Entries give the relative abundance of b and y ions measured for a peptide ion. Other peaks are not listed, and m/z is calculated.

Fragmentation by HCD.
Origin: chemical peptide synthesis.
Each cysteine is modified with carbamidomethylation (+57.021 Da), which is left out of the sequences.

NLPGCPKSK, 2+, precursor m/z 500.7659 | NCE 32
147.113   0.02 <y1>
228.134   0.15 <b2>
234.145   0.03 <y2>
325.187   0.01 <b3>
387.202   0.71 <y7++>
443.744   0.03 <y8++>
459.293   0.14 <y4>
619.323   0.04 <y5>
676.345   0.10 <y6>
773.397   1.00 <y7>

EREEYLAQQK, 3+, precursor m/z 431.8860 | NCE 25
147.113   0.03 <y1>
237.637   0.06 <y4++>
275.171   0.12 <y2>
286.151   0.01 <b2>
294.179   0.11 <y5++>
354.153   0.01 <b5++>
375.711   0.01 <y6++>
403.230   0.09 <y3>
410.695   0.02 <b6++>
415.194   0.02 <b3>
474.267   1.00 <y4>
510.243   0.01 <b8++>
544.236   0.46 <b4>
587.351   0.28 <y5>
707.299   0.77 <b5>
750.414   0.03 <y6>
820.384   0.11 <b6>
891.421   0.01 <b7>

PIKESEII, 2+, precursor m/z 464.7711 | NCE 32
132.102   1.00 <y1>
211.144   0.16 <b2>
245.186   0.16 <y2>
339.239   0.13 <b3>
342.682   0.13 <b6++>
399.224   0.22 <b7++>
468.282   0.20 <b4>
555.314   0.08 <b5>
684.356   0.73 <b6>
718.398   0.17 <y6>
797.440   0.36 <b7>
831.482   0.07 <y7>

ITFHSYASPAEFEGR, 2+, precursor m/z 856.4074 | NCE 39
175.119   0.23 <y1>
215.139   0.10 <b2>
232.140   0.49 <y2>
361.183   0.07 <y3>
403.196   0.02 <y7++>
499.266   0.08 <b4>
508.251   0.33 <y4>
586.298   0.10 <b5>
637.294   0.06 <y5>
675.807   0.04 <y12++>
708.331   0.05 <y6>
749.362   0.02 <b6>
805.384   0.46 <y7>
820.399   0.02 <b7>
892.416   0.38 <y8>
963.453   0.48 <y9>
1126.516   0.56 <y10>
1213.548   1.00 <y11>
1350.607   0.13 <y12>
1351.632   0.05 <b12>
1497.676   0.02 <y13>

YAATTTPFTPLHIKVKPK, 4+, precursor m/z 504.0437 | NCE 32
147.113   0.13 <y1>
235.108   0.32 <b2>
244.166   0.63 <y2>
306.145   0.14 <b3>
353.906   0.07 <y9+++>
356.758   0.03 <y6++>
372.261   0.10 <y3>
387.589   0.02 <y10+++>
407.193   0.08 <b4>
425.287   0.21 <y7++>
468.962   1.00 <y12+++>
471.329   0.08 <y4>
481.829   0.06 <y8++>
502.645   0.03 <y13+++>
508.240   0.06 <b5>
530.355   0.95 <y9++>
580.879   0.92 <y10++>
599.424   0.17 <y5>
609.288   0.05 <b6>
651.330   0.02 <b12++>
654.414   0.48 <y11++>
702.940   0.98 <y12++>
707.872   0.04 <b13++>
712.508   0.14 <y6>
753.464   0.03 <y13++>
849.567   0.09 <y7>
854.511   0.02 <y15++>
962.651   0.03 <y8>
1059.704   0.16 <y9>
1160.751   0.03 <y10>
1307.820   0.01 <y11>